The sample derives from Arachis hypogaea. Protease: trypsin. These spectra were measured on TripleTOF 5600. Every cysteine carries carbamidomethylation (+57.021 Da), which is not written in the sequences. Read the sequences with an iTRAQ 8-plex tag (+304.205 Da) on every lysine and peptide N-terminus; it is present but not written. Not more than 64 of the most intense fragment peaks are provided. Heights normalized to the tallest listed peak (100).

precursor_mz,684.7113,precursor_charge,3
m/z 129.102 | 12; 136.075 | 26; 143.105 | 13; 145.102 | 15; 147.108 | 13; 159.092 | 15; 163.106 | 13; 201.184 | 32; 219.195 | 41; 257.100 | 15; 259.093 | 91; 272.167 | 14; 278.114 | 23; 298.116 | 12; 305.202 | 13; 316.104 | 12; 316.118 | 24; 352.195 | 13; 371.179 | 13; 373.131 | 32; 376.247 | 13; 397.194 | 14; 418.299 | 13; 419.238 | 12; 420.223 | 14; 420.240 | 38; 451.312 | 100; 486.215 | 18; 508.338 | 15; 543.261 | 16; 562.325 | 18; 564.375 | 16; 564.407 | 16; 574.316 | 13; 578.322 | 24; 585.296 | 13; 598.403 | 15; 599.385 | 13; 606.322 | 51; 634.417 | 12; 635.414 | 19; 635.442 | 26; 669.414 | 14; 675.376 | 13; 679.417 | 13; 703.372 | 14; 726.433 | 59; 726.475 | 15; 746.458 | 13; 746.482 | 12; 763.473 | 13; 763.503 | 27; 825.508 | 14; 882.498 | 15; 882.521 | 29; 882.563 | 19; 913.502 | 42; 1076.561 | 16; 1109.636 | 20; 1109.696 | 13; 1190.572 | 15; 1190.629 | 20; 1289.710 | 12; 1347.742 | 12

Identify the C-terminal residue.
Lysine, K.

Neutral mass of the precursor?
2051.112 Da, obtained as 3 × (m/z − 1.00728).

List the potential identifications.
1. DWPPLYNVQALK, almost certain

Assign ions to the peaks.
imm(Y) at 136.075 | imm(W) at 159.092 | b1 at 420.240 | y1 at 451.312 | y2 at 564.407 | a2 at 578.322 | b2 at 606.322 | y3 at 635.442 | a3 at 675.376 | b3 at 703.372 | y4-17 at 746.482 | y4 at 763.503 | b5 at 913.502 | b6 at 1076.561 | b7 at 1190.629